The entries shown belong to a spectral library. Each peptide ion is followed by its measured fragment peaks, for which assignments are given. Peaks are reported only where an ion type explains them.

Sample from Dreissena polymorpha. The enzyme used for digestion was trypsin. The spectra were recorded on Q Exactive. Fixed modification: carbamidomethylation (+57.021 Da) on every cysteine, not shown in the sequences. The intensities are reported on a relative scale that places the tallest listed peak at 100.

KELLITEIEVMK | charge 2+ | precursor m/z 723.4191
m_z 129.102, rel 100, assignment y1-H2O
m_z 130.086, rel 14, assignment y1-NH3
m_z 147.113, rel 30, assignment y1
m_z 227.176, rel 7, assignment internal LL
m_z 240.134, rel 21, assignment b2-H2O
m_z 243.133, rel 10, assignment internal EL
m_z 258.145, rel 13, assignment b2
m_z 278.154, rel 17, assignment y2
m_z 353.220, rel 9, assignment b3-H2O
m_z 371.230, rel 14, assignment b3
m_z 377.223, rel 10, assignment y3
m_z 473.224, rel 7, assignment internal TEIE
m_z 484.313, rel 8, assignment b4
m_z 506.263, rel 8, assignment y4
m_z 619.353, rel 7, assignment y5
m_z 827.495, rel 7, assignment b7
m_z 849.441, rel 26, assignment y7
m_z 962.521, rel 22, assignment y8
m_z 1075.609, rel 15, assignment y9
m_z 1188.696, rel 15, assignment y10
m_z 1317.726, rel 7, assignment y11
Match probability: 99%

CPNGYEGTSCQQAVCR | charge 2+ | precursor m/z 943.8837
m_z 133.043, rel 13, assignment a1
m_z 136.076, rel 9, assignment imm. Y
m_z 175.119, rel 16, assignment y1
m_z 212.103, rel 10, assignment internal PN
m_z 230.095, rel 12, assignment a2
m_z 240.080, rel 9, assignment b2-H2O
m_z 258.089, rel 18, assignment b2
m_z 269.125, rel 11, assignment internal PNG
m_z 335.149, rel 34, assignment y2
m_z 355.107, rel 20, assignment b3-NH3
m_z 372.134, rel 22, assignment b3
m_z 412.129, rel 22, assignment b4-NH3
m_z 429.155, rel 19, assignment b4
m_z 434.218, rel 22, assignment y3
m_z 505.256, rel 22, assignment y4
m_z 564.226, rel 19, assignment a5
m_z 592.218, rel 11, assignment b5
m_z 633.312, rel 18, assignment y5
m_z 704.235, rel 7, assignment b6-NH3
m_z 761.372, rel 12, assignment y6
m_z 921.405, rel 16, assignment y7
m_z 934.878, rel 16, assignment precursor-H2O++
m_z 1008.433, rel 42, assignment y8
m_z 1109.483, rel 20, assignment y9
m_z 1149.477, rel 7, assignment y10-NH3
m_z 1166.504, rel 100, assignment y10
m_z 1277.537, rel 15, assignment y11-H2O
m_z 1295.546, rel 71, assignment y11
m_z 1458.613, rel 22, assignment y12
m_z 1515.636, rel 42, assignment y13
m_z 1629.669, rel 20, assignment y14
Match probability: 99%

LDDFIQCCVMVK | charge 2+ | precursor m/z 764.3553
m_z 120.081, rel 85, assignment imm. F
m_z 129.102, rel 45, assignment y1-H2O
m_z 130.086, rel 26, assignment y1-NH3
m_z 147.113, rel 33, assignment y1
m_z 201.123, rel 30, assignment a2
m_z 229.118, rel 37, assignment b2
m_z 235.107, rel 31, assignment internal DF-CO
m_z 242.149, rel 14, assignment internal IQ
m_z 246.181, rel 18, assignment y2
m_z 263.101, rel 13, assignment internal DF
m_z 344.145, rel 100, assignment b3
m_z 377.221, rel 16, assignment y3
m_z 378.129, rel 20, assignment internal DDF
m_z 420.137, rel 22, assignment internal CCV
m_z 463.219, rel 42, assignment a4
m_z 491.210, rel 20, assignment b4
m_z 636.315, rel 13, assignment y5
m_z 796.349, rel 41, assignment y6
m_z 907.391, rel 28, assignment y7-NH3
m_z 924.409, rel 49, assignment y7
m_z 1037.498, rel 34, assignment y8
Match probability: 99%

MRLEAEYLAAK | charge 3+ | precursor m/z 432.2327
m_z 102.055, rel 40, assignment imm. E
m_z 129.102, rel 92, assignment y1-H2O
m_z 130.086, rel 32, assignment y1-NH3
m_z 136.076, rel 100, assignment imm. Y
m_z 147.113, rel 53, assignment y1
m_z 218.150, rel 38, assignment y2
m_z 271.123, rel 17, assignment b2-NH3
m_z 289.186, rel 49, assignment y3
m_z 402.269, rel 26, assignment y4
m_z 530.278, rel 44, assignment b4
m_z 573.318, rel 17, assignment y10-H2O++
m_z 601.313, rel 36, assignment b5
m_z 730.356, rel 47, assignment b6
Match probability: 99%

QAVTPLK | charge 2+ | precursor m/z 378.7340
m_z 70.066, rel 71, assignment imm. P
m_z 72.081, rel 100, assignment imm. V
m_z 84.045, rel 24, assignment imm. Q-NH3
m_z 84.081, rel 56, assignment imm. K-NH3
m_z 86.097, rel 75, assignment imm. L/I
m_z 101.071, rel 14, assignment a1
m_z 129.102, rel 69, assignment y1-H2O
m_z 130.086, rel 52, assignment y1-NH3
m_z 147.113, rel 77, assignment y1
m_z 173.128, rel 13, assignment internal VT-CO
m_z 182.092, rel 13, assignment b2-H2O
m_z 183.149, rel 19, assignment internal PL-CO
m_z 201.124, rel 18, assignment internal VT
m_z 211.143, rel 15, assignment internal PL
m_z 260.196, rel 16, assignment y2
m_z 281.160, rel 13, assignment b3-H2O
m_z 282.144, rel 11, assignment b3-NH3
m_z 357.249, rel 66, assignment y3
m_z 369.730, rel 40, assignment precursor-H2O++
m_z 382.209, rel 29, assignment b4-H2O
m_z 458.296, rel 30, assignment y4
m_z 557.364, rel 11, assignment y5
Match probability: 99%